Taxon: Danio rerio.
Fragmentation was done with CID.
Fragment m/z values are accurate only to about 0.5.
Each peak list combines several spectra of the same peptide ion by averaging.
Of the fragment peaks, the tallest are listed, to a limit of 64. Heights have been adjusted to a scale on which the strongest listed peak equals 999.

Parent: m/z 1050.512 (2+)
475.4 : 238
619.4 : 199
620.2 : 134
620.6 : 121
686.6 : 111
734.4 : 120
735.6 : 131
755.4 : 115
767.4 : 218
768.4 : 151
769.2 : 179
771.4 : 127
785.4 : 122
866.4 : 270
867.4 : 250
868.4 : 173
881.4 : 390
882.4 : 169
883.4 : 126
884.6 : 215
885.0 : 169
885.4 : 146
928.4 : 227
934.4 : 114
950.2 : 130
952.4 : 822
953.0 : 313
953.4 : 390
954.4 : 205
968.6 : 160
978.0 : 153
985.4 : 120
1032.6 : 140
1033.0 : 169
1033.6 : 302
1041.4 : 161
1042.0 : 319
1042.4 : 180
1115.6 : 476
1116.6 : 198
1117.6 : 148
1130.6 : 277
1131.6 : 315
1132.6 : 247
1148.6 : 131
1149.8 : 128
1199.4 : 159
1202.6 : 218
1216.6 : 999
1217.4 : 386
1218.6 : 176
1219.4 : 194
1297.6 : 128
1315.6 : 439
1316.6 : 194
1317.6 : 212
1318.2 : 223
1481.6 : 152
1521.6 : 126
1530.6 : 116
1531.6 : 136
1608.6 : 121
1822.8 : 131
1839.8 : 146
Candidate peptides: {"LINTEDVVTYAM[Oxidation]DGSTINK": "99%"}
PTMs: oxidation on M12
Matched intensity: 56%
Cleavages seen: 10 of 18
Peak labels: 1216.6 = y11, 952.4 = y9, 1115.6 = y10, 1315.6 = y12, 881.4 = y8, 1217.4 = y11 iso1, 1131.6 = b10-NH3, 1130.6 = b10-H2O, 866.4 = b8-H2O, 1132.6 = b10-NH3 iso1, 475.4 = y4, 767.4 = b7-H2O, 1202.6 = b11-NH3, 884.6 = b8, 619.4 = y6, 1116.6 = y10 iso1, 1316.6 = y12 iso1, 882.4 = y8 iso1, 1041.4 = precursor-H2O 2+, 968.6 = b9-NH3, 1481.6 = b13, 1839.8 = b17, 1822.8 = b17-NH3, 1148.6 = b10, 1297.6 = y12-H2O, 1521.6 = b14-NH3, 785.4 = b7, 734.4 = y7, 934.4 = y9-H2O, 686.6 = b6